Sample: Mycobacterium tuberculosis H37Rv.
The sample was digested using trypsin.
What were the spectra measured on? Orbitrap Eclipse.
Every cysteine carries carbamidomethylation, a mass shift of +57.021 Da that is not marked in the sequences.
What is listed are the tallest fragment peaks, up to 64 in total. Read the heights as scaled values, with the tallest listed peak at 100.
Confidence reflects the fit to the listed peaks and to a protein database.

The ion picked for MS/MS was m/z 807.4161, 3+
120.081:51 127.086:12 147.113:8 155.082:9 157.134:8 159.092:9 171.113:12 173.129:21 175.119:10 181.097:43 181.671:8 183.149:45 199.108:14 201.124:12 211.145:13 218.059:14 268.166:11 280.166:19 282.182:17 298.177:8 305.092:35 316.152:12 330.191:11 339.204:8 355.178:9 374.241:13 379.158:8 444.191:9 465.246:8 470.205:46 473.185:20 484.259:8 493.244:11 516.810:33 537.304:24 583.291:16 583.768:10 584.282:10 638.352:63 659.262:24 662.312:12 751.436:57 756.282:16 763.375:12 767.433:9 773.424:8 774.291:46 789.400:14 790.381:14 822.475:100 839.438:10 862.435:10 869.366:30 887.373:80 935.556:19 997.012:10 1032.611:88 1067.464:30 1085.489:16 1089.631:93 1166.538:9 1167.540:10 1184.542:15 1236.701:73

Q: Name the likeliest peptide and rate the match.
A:
1. CGSPAWDLPTVFGPIAITYNIK: confident, 99%

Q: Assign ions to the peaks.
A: Imm-F (120.081), int GP-CO (127.086), y1 (147.113), int GP (155.082), Imm-W (159.092), int PT-CO (171.113), int TV-CO (173.129), int PT-H2O (181.097), int LP-CO (183.149), int PT (199.108), int TV (201.124), int LP (211.145), b2 (218.059), int GPI (268.166), int PTV-H2O (280.166), int PIA (282.182), int PTV (298.177), b3 (305.092), int GPIA (339.204), int PAW (355.178), y3 (374.241), int PAWD (470.205), b5 (473.185), y9++ (516.810), y4 (537.304), int PAWDL (583.291), y5 (638.352), b6 (659.262), y6 (751.436), b7-H2O (756.282), y14++ (767.433), b7 (774.291), y7 (822.475), b8-H2O (869.366), b8 (887.373), y8 (935.556), y9 (1032.611), b10-H2O (1067.464), y10 (1089.631), b11-H2O (1166.538), b11-H2O isotope (1167.540), b11 (1184.542), y11 (1236.701)

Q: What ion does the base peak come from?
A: The signal at m/z 822.475 is annotated y7: the last 7 residues (AITYNIK), charge 1+.